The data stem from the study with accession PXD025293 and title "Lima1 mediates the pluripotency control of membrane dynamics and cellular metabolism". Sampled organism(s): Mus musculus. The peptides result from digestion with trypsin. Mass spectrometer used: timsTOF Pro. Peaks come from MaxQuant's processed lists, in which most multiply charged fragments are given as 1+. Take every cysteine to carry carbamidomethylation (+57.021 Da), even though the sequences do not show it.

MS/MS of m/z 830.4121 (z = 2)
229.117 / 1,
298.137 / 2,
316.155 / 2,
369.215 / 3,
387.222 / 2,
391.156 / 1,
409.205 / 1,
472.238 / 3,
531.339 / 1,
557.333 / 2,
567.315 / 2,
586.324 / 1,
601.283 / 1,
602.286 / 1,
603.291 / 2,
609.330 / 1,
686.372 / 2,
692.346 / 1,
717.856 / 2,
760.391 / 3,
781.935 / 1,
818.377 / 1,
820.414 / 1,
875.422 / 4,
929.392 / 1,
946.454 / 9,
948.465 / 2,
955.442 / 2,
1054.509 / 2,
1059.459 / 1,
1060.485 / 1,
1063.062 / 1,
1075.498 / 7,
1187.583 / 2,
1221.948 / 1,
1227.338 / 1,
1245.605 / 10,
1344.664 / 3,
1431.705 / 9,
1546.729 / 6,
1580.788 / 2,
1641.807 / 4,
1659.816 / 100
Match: LDSVGIEADDDRLNK - 99%
Precursor mass error: -0.9 ppm; Explained intensity: 77%; Cleavages seen: 9 of 14; Protein match: Large ribosomal subunit protein P2 (Rplp2, P99027); Residues: 27-41; Taxon: Mus musculus; Order not shown by the fragments: D10-K15
Labelled peaks: 229.117 b2, 298.137 b3-H2O, 472.238 b5, 567.315 b6-H2O, 760.391 y6, 875.422 y7, 946.454 y8, 1075.498 y9, 1245.605 y11, 1344.664 y12, 1431.705 y13, 1546.729 y14, 1659.816 parent